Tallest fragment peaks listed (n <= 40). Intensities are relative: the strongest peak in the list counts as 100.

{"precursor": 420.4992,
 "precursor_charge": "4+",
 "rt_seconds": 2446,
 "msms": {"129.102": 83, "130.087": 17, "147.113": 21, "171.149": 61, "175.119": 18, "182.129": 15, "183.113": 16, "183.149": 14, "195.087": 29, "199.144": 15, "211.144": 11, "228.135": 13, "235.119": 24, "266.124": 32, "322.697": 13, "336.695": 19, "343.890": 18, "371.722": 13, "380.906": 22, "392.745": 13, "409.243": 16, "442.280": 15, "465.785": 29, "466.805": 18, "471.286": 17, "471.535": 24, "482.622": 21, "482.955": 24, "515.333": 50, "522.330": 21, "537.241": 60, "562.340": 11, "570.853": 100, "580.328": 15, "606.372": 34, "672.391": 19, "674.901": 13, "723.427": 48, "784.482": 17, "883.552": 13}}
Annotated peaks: y1-18 = 129.102 | y1-17 = 130.087 | y1 = 147.113 | b2 = 195.087 | AVG internal = 228.135 | b3 = 266.124 | y9^3 = 343.890 | y8^2 = 466.805 | y9^2 = 515.333 | b6 = 537.241
Likeliest peptide: GHAVGDIPGVRFKVVK 90%
Modifications: none; Formula: C77H127N23O19; Bond coverage: 6 of 15; Source protein: Small ribosomal subunit protein uS12 (Rps23, P62267); Organism: Mus musculus

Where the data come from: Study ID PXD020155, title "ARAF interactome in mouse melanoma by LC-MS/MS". The sample comes from Mus musculus. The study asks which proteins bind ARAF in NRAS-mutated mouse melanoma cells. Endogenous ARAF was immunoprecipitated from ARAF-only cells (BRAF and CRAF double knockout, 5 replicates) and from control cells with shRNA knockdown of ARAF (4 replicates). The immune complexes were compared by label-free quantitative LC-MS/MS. The sample: strain: NRAS-mutated mouse melanoma cells; material: cultured melanoma cells; medium: HAM F-12 with 10% fetal bovine serum; extract: anti-ARAF immunoprecipitation, on-bead tryptic digest. The protease used was trypsin. Instrument: Q Exactive HF-X, HCD.